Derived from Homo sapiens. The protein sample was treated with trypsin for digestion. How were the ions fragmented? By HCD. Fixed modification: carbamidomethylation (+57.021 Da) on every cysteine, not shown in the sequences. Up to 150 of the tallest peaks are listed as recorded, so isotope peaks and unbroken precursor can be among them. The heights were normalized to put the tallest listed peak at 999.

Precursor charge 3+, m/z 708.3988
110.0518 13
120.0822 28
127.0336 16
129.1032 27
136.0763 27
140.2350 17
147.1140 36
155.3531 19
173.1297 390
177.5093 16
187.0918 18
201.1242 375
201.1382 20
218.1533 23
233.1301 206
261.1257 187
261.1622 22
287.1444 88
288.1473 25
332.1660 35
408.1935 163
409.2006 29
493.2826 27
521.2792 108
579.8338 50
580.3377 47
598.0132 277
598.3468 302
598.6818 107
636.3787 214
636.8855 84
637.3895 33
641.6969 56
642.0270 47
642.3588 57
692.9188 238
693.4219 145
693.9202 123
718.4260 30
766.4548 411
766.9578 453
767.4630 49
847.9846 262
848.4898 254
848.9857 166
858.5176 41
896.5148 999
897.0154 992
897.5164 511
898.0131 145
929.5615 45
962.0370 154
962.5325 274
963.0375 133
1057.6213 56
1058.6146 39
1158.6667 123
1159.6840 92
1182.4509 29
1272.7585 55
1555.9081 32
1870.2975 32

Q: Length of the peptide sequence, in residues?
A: Its length is 19 residues.

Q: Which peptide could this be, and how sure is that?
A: SLMPYFLLTQAVRTGNLAK
Conf.: 99%

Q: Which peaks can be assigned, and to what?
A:
120.0822,immonium F
129.1032,y1-H2O
136.0763,immonium Y
147.1140,y1
173.1297,a2
201.1242,b2
218.1533,y2
233.1301,internal PY-CO
261.1257,internal PY
261.1622,internal FL
332.1660,b3
408.1935,internal PYF
409.2006,internal PYF isotope
521.2792,internal PYFL
579.8338,y11++
580.3377,y11++ isotope
598.0132,y16+++
598.3468,y16+++ isotope
598.6818,y16+++ 2nd isotope
636.3787,y12++
636.8855,y12++ isotope
637.3895,y12++ 2nd isotope
641.6969,y17+++
642.0270,y17+++ isotope
642.3588,y17+++ 2nd isotope
692.9188,y13++
693.4219,y13++ isotope
693.9202,y13++ 2nd isotope
766.4548,y14++
766.9578,y14++ isotope
767.4630,y14++ 2nd isotope
847.9846,y15++
848.4898,y15++ isotope
848.9857,y15++ 2nd isotope
858.5176,y8
896.5148,y16++
897.0154,y16++ isotope
897.5164,y16++ 2nd isotope
898.0131,y16++ 3rd isotope
929.5615,y9
962.0370,y17++
962.5325,y17++ isotope
963.0375,y17++ 2nd isotope
1057.6213,y10
1158.6667,y11